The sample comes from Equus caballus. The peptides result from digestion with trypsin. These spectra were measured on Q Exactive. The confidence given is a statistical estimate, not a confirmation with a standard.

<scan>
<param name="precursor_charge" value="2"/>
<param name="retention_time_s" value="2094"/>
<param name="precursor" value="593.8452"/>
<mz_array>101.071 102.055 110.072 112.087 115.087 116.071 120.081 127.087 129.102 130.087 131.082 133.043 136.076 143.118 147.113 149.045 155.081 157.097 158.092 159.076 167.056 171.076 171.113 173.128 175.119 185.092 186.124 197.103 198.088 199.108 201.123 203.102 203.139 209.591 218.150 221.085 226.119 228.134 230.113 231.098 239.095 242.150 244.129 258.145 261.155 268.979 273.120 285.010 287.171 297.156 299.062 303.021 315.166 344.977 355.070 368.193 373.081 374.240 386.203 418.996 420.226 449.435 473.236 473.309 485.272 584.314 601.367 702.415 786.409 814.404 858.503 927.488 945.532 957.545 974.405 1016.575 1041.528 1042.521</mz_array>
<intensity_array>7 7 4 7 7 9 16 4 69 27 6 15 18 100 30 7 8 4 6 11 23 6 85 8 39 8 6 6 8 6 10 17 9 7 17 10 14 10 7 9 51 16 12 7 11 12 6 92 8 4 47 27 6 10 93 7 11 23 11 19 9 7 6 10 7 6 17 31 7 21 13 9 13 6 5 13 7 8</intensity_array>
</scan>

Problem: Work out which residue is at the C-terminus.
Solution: Lysine, i.e. K.

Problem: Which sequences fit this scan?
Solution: {"AVASGVTGAVGVAK": "99%"}

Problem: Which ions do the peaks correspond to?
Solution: 143.118 -> a2, 171.113 -> b2, 129.102 -> y1-H2O, 702.415 -> y8, 147.113 -> y1, 130.087 -> y1-NH3, 374.240 -> y4, 601.367 -> y7, 218.150 -> y2, 242.150 -> b3, 226.119 -> int SGV-H2O, 945.532 -> y11, 858.503 -> y10, 1016.575 -> y12, 244.129 -> int SGV, 386.203 -> b5, 473.309 -> y5, 228.134 -> int GAV, 201.123 -> y2-NH3, 258.145 -> int VAS, 368.193 -> b5-H2O, 230.113 -> int TGA, 485.272 -> b6, 315.166 -> int VASG